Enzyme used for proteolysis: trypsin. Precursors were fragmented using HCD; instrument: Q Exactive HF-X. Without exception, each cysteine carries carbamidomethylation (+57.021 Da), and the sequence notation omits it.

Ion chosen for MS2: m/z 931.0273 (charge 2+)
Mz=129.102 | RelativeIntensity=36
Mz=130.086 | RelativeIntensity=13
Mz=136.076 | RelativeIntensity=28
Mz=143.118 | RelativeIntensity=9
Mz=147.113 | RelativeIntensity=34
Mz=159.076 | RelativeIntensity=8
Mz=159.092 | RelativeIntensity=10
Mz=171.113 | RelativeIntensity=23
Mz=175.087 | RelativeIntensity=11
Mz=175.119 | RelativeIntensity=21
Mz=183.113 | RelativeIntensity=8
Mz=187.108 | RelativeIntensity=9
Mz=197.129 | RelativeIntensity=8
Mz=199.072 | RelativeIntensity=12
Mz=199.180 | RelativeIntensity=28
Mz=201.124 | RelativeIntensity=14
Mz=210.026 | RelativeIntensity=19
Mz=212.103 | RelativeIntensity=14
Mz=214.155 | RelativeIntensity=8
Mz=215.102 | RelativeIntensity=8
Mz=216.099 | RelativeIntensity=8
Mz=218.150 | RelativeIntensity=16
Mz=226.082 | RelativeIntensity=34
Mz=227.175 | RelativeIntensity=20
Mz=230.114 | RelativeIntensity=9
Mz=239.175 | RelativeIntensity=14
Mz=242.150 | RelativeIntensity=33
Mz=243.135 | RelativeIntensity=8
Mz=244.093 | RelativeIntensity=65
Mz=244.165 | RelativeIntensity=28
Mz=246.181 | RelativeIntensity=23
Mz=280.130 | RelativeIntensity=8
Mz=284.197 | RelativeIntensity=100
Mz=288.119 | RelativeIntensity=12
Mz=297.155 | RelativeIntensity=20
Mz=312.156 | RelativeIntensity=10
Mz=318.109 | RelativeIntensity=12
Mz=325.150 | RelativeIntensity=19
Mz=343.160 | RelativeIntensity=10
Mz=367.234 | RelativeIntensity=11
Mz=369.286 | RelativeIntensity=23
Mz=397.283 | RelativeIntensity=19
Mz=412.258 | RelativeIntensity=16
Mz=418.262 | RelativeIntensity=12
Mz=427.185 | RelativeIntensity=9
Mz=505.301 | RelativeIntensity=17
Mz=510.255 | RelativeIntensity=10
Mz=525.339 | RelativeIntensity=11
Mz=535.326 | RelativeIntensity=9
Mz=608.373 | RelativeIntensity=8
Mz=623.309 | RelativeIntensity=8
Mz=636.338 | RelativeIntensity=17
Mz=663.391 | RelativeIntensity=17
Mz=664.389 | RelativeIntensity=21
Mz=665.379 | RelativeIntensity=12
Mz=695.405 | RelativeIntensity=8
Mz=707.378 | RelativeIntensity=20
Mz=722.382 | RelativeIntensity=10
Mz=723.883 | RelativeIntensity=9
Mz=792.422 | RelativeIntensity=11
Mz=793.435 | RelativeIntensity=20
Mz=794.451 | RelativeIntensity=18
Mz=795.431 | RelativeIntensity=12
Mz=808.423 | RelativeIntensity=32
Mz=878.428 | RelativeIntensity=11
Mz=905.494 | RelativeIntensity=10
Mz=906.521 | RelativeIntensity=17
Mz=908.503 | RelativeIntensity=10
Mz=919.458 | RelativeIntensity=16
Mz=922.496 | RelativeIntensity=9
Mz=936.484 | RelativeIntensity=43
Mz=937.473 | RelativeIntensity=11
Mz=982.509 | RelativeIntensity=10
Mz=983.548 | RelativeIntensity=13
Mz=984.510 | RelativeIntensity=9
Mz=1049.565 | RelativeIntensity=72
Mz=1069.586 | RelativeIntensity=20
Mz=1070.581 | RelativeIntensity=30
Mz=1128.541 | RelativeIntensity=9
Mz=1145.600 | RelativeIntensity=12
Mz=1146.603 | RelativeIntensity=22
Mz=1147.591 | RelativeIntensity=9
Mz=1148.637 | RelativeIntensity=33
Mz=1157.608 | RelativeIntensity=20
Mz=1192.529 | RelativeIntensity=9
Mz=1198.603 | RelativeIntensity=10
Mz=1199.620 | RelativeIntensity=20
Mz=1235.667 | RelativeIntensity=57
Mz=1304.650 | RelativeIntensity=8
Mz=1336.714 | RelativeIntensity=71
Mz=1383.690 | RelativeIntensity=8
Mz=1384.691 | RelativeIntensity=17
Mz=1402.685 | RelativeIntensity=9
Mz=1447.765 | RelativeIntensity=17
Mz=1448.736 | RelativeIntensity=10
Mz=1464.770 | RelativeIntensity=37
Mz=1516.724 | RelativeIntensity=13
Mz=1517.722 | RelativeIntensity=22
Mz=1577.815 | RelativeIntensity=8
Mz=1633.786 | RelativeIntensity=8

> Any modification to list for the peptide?
No, there is none to report.

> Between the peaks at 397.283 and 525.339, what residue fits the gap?
The difference is 128.056, which corresponds to glutamine (Q), residue mass 128.059.

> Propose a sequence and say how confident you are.
IGLLQTSVIQTAMSTVAK
Certainty: very high, 99%
Lower-ranked matches: n/a

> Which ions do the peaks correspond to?
284.197 is b3, 1049.565 is y10, 1336.714 is y13, 1235.667 is y12, 936.484 is y9, 1464.770 is y14, 129.102 is y1-H2O, 147.113 is y1, 1148.637 is y11, 808.423 is y8, 369.286 is a4, 171.113 is b2, 707.378 is y7, 397.283 is b4, 505.301 is y5, 636.338 is y6, 919.458 is y9-NH3, 218.150 is y2, 412.258 is int. GLLQ, 201.124 is y2-NH3, 130.086 is y1-NH3, 418.262 is y4, 525.339 is b5, 723.883 is y14-H2O^2, 143.118 is a2, 608.373 is b6-H2O, 695.405 is b7-H2O